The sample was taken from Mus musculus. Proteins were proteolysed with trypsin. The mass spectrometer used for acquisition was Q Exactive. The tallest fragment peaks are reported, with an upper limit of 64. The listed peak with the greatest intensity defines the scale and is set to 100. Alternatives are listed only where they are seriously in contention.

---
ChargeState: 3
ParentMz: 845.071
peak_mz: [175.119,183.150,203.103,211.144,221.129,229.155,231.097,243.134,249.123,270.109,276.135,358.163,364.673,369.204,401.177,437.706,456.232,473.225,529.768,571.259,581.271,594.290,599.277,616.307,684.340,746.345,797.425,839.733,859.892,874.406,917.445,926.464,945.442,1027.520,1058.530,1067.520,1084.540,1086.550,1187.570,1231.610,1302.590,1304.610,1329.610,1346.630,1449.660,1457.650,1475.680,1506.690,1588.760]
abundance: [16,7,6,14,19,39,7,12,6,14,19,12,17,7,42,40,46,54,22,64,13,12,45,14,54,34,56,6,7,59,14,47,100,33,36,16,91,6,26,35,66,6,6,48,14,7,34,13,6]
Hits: {"REDPTFQALEDFGTELIDSGHR": "high, 99%"}
Chemical formula: C109H165N31O39
Monoisotopic mass: 2532.1881 Da
Share of listed intensity explained: 93%
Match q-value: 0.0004
Source protein: Spectrin alpha chain, erythrocytic 1 (Spta1, P08032)
Location: 1338-1359
Observed mass: 2532.191 Da
Stretches of unproven order: R1-D3, P4-T5, G20-H21
Annotated peaks: 175.119 is y1, 369.204 is y3, 456.232 is y4, 571.259 is y5, 684.340 is y6, 797.425 is y7, 926.464 is y8, 1027.520 is y9, 1084.540 is y10, 1231.610 is y11, 616.307 is y11^2+, 1346.630 is y12, 1475.680 is y13, 1588.760 is y14, 401.177 is b3, 599.277 is b5, 746.345 is b6, 874.406 is b7, 437.706 is b7^2+, 945.442 is b8, 473.225 is b8^2+, 1058.530 is b9, 529.768 is b9^2+, 1187.570 is b10, 594.290 is b10^2+, 1302.590 is b11, 1449.660 is b12, 1506.690 is b13, 1067.520 is y10-17, 1329.610 is y12-17, 1457.650 is y13-18, 581.271 is b5-18, 364.673 is b6-18^2+, 859.892 is b15-18^2+, 917.445 is a8, 203.103 is int. TE-28, 221.129 is int. TF-28, 231.097 is int. TE, 243.134 is int. LE, 249.123 is int. TF, 276.135 is int. FQ, 358.163 is int. LED